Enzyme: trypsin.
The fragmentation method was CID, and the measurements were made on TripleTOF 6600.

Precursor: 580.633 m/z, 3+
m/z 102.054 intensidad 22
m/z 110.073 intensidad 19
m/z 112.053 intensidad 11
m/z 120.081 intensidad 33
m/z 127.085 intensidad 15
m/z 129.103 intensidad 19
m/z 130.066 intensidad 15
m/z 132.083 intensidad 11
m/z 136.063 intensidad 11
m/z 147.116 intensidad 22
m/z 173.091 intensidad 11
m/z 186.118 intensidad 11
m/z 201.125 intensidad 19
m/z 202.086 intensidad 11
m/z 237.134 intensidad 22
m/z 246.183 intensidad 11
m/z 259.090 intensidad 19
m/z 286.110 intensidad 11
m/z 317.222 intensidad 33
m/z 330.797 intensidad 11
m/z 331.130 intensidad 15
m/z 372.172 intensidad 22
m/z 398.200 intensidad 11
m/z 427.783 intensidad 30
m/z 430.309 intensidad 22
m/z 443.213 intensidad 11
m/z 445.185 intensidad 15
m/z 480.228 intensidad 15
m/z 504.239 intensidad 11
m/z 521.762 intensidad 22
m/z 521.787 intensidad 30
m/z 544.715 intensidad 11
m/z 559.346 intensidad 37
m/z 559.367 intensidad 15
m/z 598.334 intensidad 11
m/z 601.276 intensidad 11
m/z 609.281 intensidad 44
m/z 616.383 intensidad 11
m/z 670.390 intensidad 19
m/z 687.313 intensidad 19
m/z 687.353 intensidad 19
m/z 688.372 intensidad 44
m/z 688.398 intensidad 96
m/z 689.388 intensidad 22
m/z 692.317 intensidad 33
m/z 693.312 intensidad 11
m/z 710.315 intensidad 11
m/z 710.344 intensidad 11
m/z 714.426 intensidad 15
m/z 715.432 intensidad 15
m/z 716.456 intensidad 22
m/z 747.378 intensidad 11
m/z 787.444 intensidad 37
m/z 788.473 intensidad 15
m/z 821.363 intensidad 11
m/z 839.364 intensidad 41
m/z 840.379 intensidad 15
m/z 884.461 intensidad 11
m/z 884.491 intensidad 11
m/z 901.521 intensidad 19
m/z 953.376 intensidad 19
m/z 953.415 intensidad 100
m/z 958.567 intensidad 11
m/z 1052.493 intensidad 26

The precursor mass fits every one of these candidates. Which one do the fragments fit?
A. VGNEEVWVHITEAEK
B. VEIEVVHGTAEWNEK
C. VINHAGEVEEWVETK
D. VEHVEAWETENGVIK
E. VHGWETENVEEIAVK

VHGWETENVEEIAVK, listed as E. Matched b and y fragment ions: 0 for A, 0 for B, 0 for C, 0 for D and 13 for E.

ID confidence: almost certain, 99%
Peak labels: 110.073 = immonium H, 129.103 = y1-H2O+, 237.134 = b2+, 246.183 = y2+, 317.222 = y3+, 430.309 = y4+, 443.213 = int. EEIA, 480.228 = b4+, 559.346 = y5+, 609.281 = b5+, 670.390 = y6-H2O+, 688.398 = y6+, 692.317 = b6-H2O+, 710.315 = b6+, 787.444 = y7+, 821.363 = b7-H2O+, 839.364 = b7+, 884.461 = y8-NH3+, 953.415 = b8+, 1052.493 = b9+